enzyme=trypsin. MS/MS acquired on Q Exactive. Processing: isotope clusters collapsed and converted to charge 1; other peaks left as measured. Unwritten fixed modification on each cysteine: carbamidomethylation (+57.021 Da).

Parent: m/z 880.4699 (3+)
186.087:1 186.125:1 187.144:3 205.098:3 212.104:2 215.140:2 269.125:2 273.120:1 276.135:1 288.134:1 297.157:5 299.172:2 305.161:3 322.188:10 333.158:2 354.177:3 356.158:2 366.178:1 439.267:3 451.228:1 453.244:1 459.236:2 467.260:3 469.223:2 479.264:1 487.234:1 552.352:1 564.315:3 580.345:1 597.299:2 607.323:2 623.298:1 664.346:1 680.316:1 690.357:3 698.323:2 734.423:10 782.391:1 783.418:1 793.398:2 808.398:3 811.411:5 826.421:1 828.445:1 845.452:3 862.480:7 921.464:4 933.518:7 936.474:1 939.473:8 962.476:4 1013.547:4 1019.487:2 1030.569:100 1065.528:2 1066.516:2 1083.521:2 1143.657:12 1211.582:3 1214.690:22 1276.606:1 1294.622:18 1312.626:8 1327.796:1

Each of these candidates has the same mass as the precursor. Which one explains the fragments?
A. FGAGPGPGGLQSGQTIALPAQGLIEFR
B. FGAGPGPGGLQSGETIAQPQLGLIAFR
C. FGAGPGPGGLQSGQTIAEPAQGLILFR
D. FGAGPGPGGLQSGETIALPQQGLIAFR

A, peptide FGAGPGPGGLQSGQTIALPAQGLIEFR. Series b and y, matched ions: 20 for A, 9 for B, 14 for C and 9 for D.

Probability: 99%
What each peak is: 186.087 int GQ | 187.144 int TI-CO | 205.098 b2+ | 212.104 int GPG | 215.140 int TI | 269.125 int GPGG | 273.120 int QSG | 276.135 b3+ | 297.157 int PAQ | 299.172 int GLQ | 305.161 y2-NH3+ | 322.188 y2+ | 333.158 b4+ | 354.177 int PAQG | 366.178 int PGPGG | 451.228 y3+ | 453.244 int PGGLQ | 459.236 a6+ | 467.260 y8++ | 469.223 b6-H2O+ | 479.264 int PGPGGL | 487.234 b6+ | 564.315 y4+ | 580.345 int PAQGLI | 623.298 b8-H2O+ | 680.316 b9-H2O+ | 698.323 b9+ | 734.423 y6+ | 783.418 a10+ | 793.398 b10-H2O+ | 811.411 b10+ | 845.452 y7-NH3+ | 862.480 y7+ | 921.464 b11-H2O+ | 933.518 y8+ | 939.473 b11+ | 1013.547 y9-NH3+ | 1030.569 y9+ | 1065.528 b13-H2O+ | 1083.521 b13+ | 1143.657 y10+ | 1211.582 b14+ | 1214.690 y11+ | 1294.622 b15-H2O+ | 1312.626 b15+